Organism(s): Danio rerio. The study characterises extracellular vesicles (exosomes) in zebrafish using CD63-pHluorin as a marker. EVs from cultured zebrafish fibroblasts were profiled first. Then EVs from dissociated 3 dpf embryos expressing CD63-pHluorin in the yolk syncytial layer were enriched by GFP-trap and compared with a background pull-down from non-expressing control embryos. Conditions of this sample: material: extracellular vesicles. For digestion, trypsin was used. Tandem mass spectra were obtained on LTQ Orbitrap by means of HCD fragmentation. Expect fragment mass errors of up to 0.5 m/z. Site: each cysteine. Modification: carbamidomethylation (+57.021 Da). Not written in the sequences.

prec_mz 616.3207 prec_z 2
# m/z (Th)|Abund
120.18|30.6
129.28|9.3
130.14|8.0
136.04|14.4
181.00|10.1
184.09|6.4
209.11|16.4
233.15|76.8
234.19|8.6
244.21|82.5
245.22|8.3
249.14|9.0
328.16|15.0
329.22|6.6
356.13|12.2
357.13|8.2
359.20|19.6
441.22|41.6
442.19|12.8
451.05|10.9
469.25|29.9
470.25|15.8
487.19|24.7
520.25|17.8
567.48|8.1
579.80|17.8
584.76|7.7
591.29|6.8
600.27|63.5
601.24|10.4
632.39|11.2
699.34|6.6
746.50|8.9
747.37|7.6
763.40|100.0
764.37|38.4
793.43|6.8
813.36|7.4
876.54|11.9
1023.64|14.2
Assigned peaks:
- 244.21: y2
- 359.20: y3
- 487.19: y4
- 600.27: y5
- 763.40: y6
- 876.54: y7
- 1023.64: y8
- 209.11: b2
- 356.13: b3
- 469.25: b4
- 632.39: b5
- 181.00: a2
- 328.16: a3
- 441.22: a4
- 120.18: imm. F
- 136.04: imm. Y
- 601.24: y5 M+1
- 764.37: y6 M+1
Suggested sequence: [Gln->pyro-Glu]-QPFIYIQDPK
Match confidence: very strong, 99%
Modifications: cyclisation to pyroglutamate on the N-terminus
Precursor mass error: -1.3 ppm
Share of listed intensity explained: 66%
Bond coverage: 7 of 9
Protein: Uncharacterized protein LOC100101650 precursor (a2m3b, F1QIP9)
Protein positions: 287-296
Order not shown by the fragments: Q1-P2, P9-K10